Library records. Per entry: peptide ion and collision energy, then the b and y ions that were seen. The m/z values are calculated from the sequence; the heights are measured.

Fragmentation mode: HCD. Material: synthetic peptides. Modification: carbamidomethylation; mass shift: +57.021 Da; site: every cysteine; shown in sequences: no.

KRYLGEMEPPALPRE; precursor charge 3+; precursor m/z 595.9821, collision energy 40
148.060 = 210 = y1
285.203 = 30 = b2
304.162 = 20 = y2
341.698 = 360 = y6(2+)
374.211 = 50 = b6(2+)
390.224 = 340 = y7(2+)
401.214 = 190 = y3
439.731 = 20 = b7(2+)
504.253 = 20 = b8(2+)
514.298 = 140 = y4
561.351 = 30 = b4
585.336 = 290 = y5
618.372 = 70 = b5
682.388 = 1000 = y6
747.415 = 370 = b6
779.441 = 600 = y7
878.455 = 110 = b7
1007.498 = 210 = b8

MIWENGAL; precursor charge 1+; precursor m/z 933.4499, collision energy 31
132.102 = 170 = y1
203.139 = 100 = y2
245.132 = 900 = b2
374.203 = 140 = y4
431.211 = 990 = b3
560.254 = 1000 = b4
689.325 = 240 = y6
731.318 = 380 = b6
802.355 = 220 = b7

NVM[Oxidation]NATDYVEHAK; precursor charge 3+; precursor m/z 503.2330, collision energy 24
147.113 = 20 = y1
214.119 = 140 = b2
218.150 = 30 = y2
292.164 = 20 = y5(2+)
355.209 = 50 = y3
361.154 = 40 = b3
373.695 = 100 = y6(2+)
431.209 = 30 = y7(2+)
475.197 = 40 = b4
481.733 = 40 = y8(2+)
484.251 = 170 = y4
517.251 = 40 = y9(2+)
546.234 = 80 = b5
574.273 = 170 = y10(2+)
583.320 = 180 = y5
647.282 = 20 = b6
647.790 = 1000 = y11(2+)
697.324 = 80 = y12(2+)
746.383 = 150 = y6
762.309 = 80 = b7
861.410 = 160 = y7
925.372 = 30 = b8
962.458 = 140 = y8
1033.495 = 40 = y9
1147.538 = 20 = y10

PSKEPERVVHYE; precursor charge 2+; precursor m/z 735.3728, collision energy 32
148.060 = 40 = y1
185.092 = 110 = b2
311.124 = 360 = y2
313.187 = 140 = b3
442.230 = 430 = b4
448.183 = 370 = y3
462.251 = 30 = b8(2+)
511.785 = 50 = b9(2+)
514.762 = 70 = y8(2+)
547.251 = 40 = y4
579.283 = 60 = y9(2+)
580.315 = 800 = b10(2+)
643.330 = 220 = y10(2+)
646.320 = 30 = y5
661.846 = 410 = b11(2+)
686.846 = 210 = y11(2+)
802.421 = 70 = y6
824.426 = 40 = b7
923.495 = 70 = b8
931.463 = 30 = y7
1022.563 = 340 = b9
1028.516 = 1000 = y8
1157.559 = 310 = y9
1159.622 = 160 = b10
1285.654 = 80 = y10
1372.686 = 100 = y11

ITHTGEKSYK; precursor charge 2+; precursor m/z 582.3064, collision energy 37
147.113 = 438 = y1
215.139 = 94 = b2
310.176 = 271 = y2
352.198 = 188 = b3
397.208 = 281 = y3
475.241 = 542 = y8(2+)
525.303 = 219 = y4
525.764 = 344 = y9(2+)
711.367 = 479 = y6
812.415 = 1000 = y7
949.474 = 323 = y8

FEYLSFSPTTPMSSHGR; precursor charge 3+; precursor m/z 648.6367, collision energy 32
175.119 = 30 = y1
232.140 = 40 = y2
277.118 = 810 = b2
386.182 = 280 = y7(2+)
436.706 = 120 = y8(2+)
440.182 = 280 = b3
456.231 = 60 = y4
487.230 = 30 = y9(2+)
535.756 = 420 = y10(2+)
543.263 = 170 = y5
553.266 = 40 = b4
579.272 = 170 = y11(2+)
640.298 = 30 = b5
652.806 = 30 = y12(2+)
674.304 = 110 = y6
696.322 = 70 = y13(2+)
752.864 = 50 = y14(2+)
771.357 = 1000 = y7
834.396 = 10 = y15(2+)
872.404 = 170 = y8
874.398 = 20 = b7
973.452 = 120 = y9
1070.505 = 360 = y10
1072.499 = 40 = b9
1157.537 = 130 = y11
1304.605 = 20 = y12
1391.637 = 20 = y13

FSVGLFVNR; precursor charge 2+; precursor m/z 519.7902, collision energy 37
175.119 = 130 = y1
235.108 = 220 = b2
289.162 = 60 = y2
388.230 = 140 = y3
391.198 = 20 = b4
535.299 = 410 = y4
648.383 = 170 = y5
705.404 = 1000 = y6
804.473 = 390 = y7
891.505 = 280 = y8

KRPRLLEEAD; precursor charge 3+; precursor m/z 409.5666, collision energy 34
134.045 = 390 = y1
205.082 = 50 = y2
269.682 = 20 = b4(2+)
285.203 = 30 = b2
382.766 = 40 = b6(2+)
447.288 = 380 = b7(2+)
511.809 = 1000 = b8(2+)
547.327 = 160 = b9(2+)

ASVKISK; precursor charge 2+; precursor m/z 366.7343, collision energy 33
147.113 = 670 = y1
159.076 = 320 = b2
234.145 = 980 = y2
238.166 = 70 = y4(2+)
258.145 = 60 = b3
287.700 = 140 = y5(2+)
331.216 = 570 = y6(2+)
347.229 = 880 = y3
386.240 = 60 = b4
475.324 = 1000 = y4
499.324 = 180 = b5
574.392 = 390 = y5
586.356 = 60 = b6
661.424 = 460 = y6

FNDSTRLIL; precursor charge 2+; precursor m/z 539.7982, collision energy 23
132.102 = 270 = y1
245.186 = 200 = y2
262.119 = 600 = b2
358.270 = 20 = y3
361.167 = 60 = b6(2+)
377.146 = 240 = b3
417.709 = 700 = b7(2+)
464.178 = 50 = b4
474.251 = 760 = b8(2+)
514.371 = 70 = y4
615.419 = 190 = y5
702.451 = 370 = y6
721.326 = 140 = b6
817.478 = 1000 = y7
834.410 = 700 = b7
931.521 = 320 = y8
947.495 = 300 = b8

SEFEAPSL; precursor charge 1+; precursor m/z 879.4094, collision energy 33
217.082 = 250 = b2
219.134 = 130 = y2
316.187 = 1000 = y3
364.150 = 210 = b3
387.224 = 180 = y4
493.193 = 150 = b4
564.230 = 50 = b5

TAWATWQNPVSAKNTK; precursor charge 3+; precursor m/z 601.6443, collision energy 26
147.113 = 40 = y1
173.092 = 360 = b2
248.160 = 20 = y2
359.171 = 290 = b3
362.203 = 60 = y3
422.748 = 110 = y8(2+)
430.208 = 120 = b4
479.769 = 80 = y9(2+)
490.298 = 40 = y4
531.256 = 40 = b5
543.799 = 150 = y10(2+)
561.336 = 70 = y5
636.838 = 330 = y11(2+)
648.367 = 280 = y6
687.362 = 890 = y12(2+)
722.881 = 1000 = y13(2+)
747.436 = 30 = y7
815.920 = 960 = y14(2+)
844.489 = 350 = y8
851.439 = 40 = y15(2+)
958.532 = 170 = y9
1086.590 = 80 = y10

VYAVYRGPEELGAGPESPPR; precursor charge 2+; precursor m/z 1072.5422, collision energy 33
175.119 = 100 = y1
263.139 = 240 = b2
272.172 = 50 = y2
334.176 = 430 = b3
369.224 = 410 = y3
433.245 = 130 = b4
456.257 = 1000 = y4
682.352 = 110 = y6
739.373 = 200 = y7
752.409 = 430 = b6
774.892 = 40 = y15(2+)
809.430 = 130 = b7
810.410 = 110 = y8
856.424 = 60 = y16(2+)
867.432 = 220 = y9
905.958 = 40 = y17(2+)
941.476 = 70 = y18(2+)
980.516 = 400 = y10
1035.526 = 290 = b9
1109.559 = 290 = y11
1164.568 = 290 = b10
1238.601 = 20 = y12
1277.652 = 70 = b11
1334.674 = 60 = b12
1335.654 = 210 = y13
1392.675 = 590 = y14
1405.711 = 110 = b13
1462.733 = 110 = b14
1688.828 = 220 = b16
1775.860 = 100 = b17

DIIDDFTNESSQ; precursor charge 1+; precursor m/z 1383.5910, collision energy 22
321.140 = 20 = y3
450.183 = 20 = y4
564.226 = 170 = y5
572.256 = 50 = b5
665.274 = 300 = y6
719.325 = 160 = b6
812.342 = 120 = y7
820.372 = 240 = b7
927.369 = 80 = y8
934.415 = 130 = b8
1042.396 = 160 = y9
1063.458 = 1000 = b9
1150.490 = 390 = b10
1155.480 = 130 = y10
1237.522 = 150 = b11